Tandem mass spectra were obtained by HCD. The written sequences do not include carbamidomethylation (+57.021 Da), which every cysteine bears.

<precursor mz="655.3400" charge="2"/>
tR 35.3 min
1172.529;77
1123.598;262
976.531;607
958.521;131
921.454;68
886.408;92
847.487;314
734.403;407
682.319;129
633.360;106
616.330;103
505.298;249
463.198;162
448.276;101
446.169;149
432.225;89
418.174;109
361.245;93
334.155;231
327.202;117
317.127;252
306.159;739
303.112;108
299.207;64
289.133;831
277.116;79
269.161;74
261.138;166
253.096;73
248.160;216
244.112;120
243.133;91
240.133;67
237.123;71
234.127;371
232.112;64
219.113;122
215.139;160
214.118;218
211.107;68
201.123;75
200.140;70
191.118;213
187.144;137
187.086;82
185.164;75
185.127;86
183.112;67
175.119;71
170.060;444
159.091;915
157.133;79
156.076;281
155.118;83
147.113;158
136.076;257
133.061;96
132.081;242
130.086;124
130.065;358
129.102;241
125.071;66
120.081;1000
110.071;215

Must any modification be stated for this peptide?
No reportable modification.

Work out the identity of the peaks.
y1: 147.11
y2: 248.16
y3: 361.25
y4: 448.28
y5: 505.30
y6: 633.36
y7: 734.40
y8: 847.49
y9: 976.53
y10: 1123.60
b2: 334.16
b3: 463.20
y1-H2O: 129.10
y1-NH3: 130.09
y6-NH3: 616.33
y9-H2O: 958.52
a2: 306.16
internal-SI-H2O: 183.11
internal-LT-CO: 187.14
internal-SI: 201.12
internal-LT: 215.14
internal-EL: 243.13
internal-FE: 277.12
Imm-F: 120.08
Imm-W: 159.09

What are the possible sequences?
1. WFELTQGSITK | 0.90